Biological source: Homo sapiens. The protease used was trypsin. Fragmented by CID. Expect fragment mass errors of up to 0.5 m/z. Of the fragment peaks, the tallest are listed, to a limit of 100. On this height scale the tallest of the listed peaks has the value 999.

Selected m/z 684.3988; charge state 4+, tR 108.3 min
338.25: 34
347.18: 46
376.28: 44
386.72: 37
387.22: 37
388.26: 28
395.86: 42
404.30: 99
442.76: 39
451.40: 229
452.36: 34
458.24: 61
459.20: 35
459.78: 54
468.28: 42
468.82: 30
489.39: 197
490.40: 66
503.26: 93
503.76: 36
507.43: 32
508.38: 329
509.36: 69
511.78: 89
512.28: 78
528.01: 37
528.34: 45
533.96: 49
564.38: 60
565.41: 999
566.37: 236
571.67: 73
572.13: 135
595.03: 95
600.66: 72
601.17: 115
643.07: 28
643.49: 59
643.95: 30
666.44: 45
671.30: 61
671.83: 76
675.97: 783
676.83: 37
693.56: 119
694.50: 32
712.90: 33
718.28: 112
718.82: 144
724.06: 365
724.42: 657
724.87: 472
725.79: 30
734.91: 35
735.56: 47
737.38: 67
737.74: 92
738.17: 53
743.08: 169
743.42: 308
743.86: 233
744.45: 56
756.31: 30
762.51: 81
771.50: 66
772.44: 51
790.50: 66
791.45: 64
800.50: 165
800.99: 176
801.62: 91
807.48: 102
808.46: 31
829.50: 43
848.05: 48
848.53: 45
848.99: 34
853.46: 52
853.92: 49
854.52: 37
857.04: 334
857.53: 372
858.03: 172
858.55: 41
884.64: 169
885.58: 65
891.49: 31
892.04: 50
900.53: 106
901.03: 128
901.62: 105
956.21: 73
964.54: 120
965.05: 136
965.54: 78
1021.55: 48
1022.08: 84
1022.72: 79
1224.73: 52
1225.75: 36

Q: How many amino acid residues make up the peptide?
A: It has 20 residues.

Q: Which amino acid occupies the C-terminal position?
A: That is lysine (K).

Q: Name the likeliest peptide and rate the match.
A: ALPGQLK(+304.21)PFETLLSQNQGGK(+304.21)
Confidence in the match: 99%

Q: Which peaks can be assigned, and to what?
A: y1 = 451.40, y2 = 508.38, y3 = 565.41, y5 = 807.48, y5++ = 404.30, y7 = 1022.72, y7++ = 511.78, b11++ = 743.86, b12++ = 800.50, b13++ = 857.04, b14++ = 901.03, b15++ = 965.05, b16++ = 1022.08, y4 or b10++ = 693.56, y1 M+1 = 452.36, y2 M+1 = 509.36, y3 M+1 = 566.37, y5 M+1 = 808.46

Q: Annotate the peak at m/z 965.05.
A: The peak at m/z 965.05 comes from b15++, that is, the first 15 residues (ALPGQLKPFETLLSQ), charge 2+.

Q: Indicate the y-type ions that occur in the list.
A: y1, y2, y3, y5 and y7.